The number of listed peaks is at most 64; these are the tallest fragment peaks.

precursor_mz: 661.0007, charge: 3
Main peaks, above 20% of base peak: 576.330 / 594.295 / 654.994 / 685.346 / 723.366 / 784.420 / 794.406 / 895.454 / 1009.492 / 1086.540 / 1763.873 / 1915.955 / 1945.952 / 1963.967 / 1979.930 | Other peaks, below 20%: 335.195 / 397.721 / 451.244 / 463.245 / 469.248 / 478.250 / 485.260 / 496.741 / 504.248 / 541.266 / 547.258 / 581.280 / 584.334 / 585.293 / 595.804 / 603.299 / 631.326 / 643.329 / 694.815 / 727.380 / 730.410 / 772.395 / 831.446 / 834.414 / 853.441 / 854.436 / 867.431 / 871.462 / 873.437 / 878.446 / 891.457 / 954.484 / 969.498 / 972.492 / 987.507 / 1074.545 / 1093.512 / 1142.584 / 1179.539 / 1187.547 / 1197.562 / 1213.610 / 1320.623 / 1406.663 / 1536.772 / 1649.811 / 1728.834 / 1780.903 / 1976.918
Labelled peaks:
m/z 335.195: y_3 +TSK
m/z 463.245: y_4 +Q
m/z 576.330: y_5 +I
m/z 723.366: y_6 +M(+15.99)
m/z 794.406: y_7 +A
m/z 895.454: y_8 +T
m/z 1009.492: y_9 +N
m/z 1197.562: y_11 +ST
m/z 834.414: y_15++
m/z 1780.903: y_16 +L
m/z 685.346: b_6
m/z 784.420: b_7 +V
m/z 871.462: b_8 +S
m/z 972.492: b_9 +T
m/z 1086.540: b_10 +N
m/z 594.295: b_11++ +T
m/z 730.410: y_7-CH4SO
m/z 496.741: y_9-NH3++
m/z 1093.512: y_10-NH3
m/z 547.258: y_10-NH3++
m/z 1179.539: y_11-H2O
m/z 1536.772: y_14-NH3
m/z 1649.811: y_15-H2O
m/z 1763.873: y_16-NH3
m/z 853.441: b_8-H2O
m/z 854.436: b_8-NH3
m/z 954.484: b_9-H2O
m/z 585.293: b_11-H2O++
m/z 694.815: b_13-NH3++
m/z 654.994: p-H2O+++
Call: AELNKEVSTNTAM(+15.99)IQTSK (very high)
Chemical formula: C81H141N23O32S | Precursor error: -1.6 ppm | Matched intensity: 60% | Protein match: Keratin, type I cytoskeletal 13 (KRT13, P13646) | Residues: 301-318 | Organism: Homo sapiens | Cleavage: one end was not made by the enzyme | Order taken from the database: A1-E2, N4-E6, T16-K18

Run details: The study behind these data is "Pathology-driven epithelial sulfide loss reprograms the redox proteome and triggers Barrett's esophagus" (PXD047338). The sample was sourced from Homo sapiens. Recorded for this sample: material: esophageal biopsy. Protein digestion was performed with trypsin. The instrument used was timsTOF Pro 2.